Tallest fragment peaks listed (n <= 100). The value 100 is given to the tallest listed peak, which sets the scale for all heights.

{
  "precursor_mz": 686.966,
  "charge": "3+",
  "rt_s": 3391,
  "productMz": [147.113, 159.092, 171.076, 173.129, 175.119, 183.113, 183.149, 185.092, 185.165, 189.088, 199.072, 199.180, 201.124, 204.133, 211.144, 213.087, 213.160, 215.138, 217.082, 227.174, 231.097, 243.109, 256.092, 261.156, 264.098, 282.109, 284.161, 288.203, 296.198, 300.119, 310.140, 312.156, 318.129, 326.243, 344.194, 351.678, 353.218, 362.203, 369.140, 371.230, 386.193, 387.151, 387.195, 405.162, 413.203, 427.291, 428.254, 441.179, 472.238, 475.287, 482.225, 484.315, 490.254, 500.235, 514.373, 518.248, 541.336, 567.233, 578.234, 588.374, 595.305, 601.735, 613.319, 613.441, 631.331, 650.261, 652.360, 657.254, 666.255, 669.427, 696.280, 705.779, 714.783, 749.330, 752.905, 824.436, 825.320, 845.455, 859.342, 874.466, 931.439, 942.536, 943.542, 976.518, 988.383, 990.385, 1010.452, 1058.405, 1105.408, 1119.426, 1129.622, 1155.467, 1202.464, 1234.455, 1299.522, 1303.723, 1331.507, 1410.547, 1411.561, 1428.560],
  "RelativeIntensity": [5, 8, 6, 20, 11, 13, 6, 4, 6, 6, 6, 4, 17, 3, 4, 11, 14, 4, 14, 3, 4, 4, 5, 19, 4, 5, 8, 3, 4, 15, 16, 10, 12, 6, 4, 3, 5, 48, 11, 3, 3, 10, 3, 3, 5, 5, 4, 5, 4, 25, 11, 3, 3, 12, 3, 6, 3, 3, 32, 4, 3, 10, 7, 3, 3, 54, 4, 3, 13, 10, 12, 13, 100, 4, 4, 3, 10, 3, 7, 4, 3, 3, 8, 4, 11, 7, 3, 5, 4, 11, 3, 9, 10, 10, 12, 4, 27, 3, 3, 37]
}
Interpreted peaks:
- 173.129: a2+
- 175.119: y1+
- 183.113: b2-H2O+
- 201.124: b2+
- 288.203: y2+
- 300.119: SET-H2O internal
- 310.140: PPD internal
- 312.156: b3-H2O+
- 318.129: SET internal
- 405.162: SETS internal
- 413.203: b4-H2O+
- 441.179: PPDM internal
- 490.254: a5+
- 500.235: b5-H2O+
- 518.248: b5+
- 613.319: b6-H2O+
- 631.331: b6+
- 657.254: y8-H2O++
- 666.255: y8++
- 696.280: y3+
- 705.779: y9-H2O++
- 714.783: y9++
- 825.320: y4+
- 988.383: y5+
- 1119.426: y6+
- 1234.455: y7+
- 1331.507: y8+
- 1410.547: y9-H2O+
- 1411.561: y9-H2O+ iso1
- 1428.560: y9+
First choice: ISETSLPPDMYEC(+305.07)LR (good, 90%)
PTMs: glutathionylation on C13
Elemental formula: C85H135N21O32S3
Explained intensity: 44%
From protein: Lumican (LUM, P51884)
Position in protein: 316-330
Taxon: Homo sapiens

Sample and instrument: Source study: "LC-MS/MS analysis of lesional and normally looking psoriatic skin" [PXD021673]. Organism(s): Homo sapiens. Experimental condition: material: healthy skin; clinical group: healthy volunteer. Digestion enzyme: trypsin. Data were collected with HCD fragmentation on Q Exactive.